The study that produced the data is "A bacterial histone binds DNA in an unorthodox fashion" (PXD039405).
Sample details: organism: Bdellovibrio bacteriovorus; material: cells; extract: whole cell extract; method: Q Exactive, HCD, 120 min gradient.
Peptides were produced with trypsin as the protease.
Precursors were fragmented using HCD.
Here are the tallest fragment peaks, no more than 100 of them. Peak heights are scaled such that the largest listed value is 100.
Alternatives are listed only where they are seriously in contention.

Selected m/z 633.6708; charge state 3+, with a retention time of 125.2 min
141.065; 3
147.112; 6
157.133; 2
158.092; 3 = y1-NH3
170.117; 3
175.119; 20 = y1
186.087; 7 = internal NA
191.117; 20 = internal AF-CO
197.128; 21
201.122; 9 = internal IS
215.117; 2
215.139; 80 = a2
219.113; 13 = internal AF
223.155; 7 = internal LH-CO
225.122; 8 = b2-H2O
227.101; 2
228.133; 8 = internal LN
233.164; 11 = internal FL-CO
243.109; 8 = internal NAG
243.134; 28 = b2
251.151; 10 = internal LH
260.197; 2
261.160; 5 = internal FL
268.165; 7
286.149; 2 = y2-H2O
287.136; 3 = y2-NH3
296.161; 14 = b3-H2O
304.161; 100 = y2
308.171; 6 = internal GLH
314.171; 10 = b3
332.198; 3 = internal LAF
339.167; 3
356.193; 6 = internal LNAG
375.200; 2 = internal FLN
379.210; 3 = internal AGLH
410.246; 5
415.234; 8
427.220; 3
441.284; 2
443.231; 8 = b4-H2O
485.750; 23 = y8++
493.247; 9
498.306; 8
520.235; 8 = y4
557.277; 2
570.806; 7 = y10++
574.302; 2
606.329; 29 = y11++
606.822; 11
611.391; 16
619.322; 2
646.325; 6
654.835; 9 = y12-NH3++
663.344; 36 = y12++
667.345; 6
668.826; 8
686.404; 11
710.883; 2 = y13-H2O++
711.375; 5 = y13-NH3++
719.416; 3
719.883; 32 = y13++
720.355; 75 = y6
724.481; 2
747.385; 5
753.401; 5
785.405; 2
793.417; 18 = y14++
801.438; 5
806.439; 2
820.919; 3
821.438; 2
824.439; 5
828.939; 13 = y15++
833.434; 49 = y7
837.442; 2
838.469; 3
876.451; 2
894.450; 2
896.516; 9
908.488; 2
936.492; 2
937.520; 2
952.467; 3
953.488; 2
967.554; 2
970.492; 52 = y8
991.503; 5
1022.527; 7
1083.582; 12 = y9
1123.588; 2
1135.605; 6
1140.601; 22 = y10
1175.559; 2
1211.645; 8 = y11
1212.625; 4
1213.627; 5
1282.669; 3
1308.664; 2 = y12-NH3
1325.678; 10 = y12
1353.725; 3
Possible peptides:
  ELAFLNAGLHISLTDER, 99%
Error: +0.4 ppm
Bonds covered: 13 of 16
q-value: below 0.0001
Source protein: DNA gyrase subunit B (gyrB, A0A150WQR5)
Species: Bdellovibrio bacteriovorus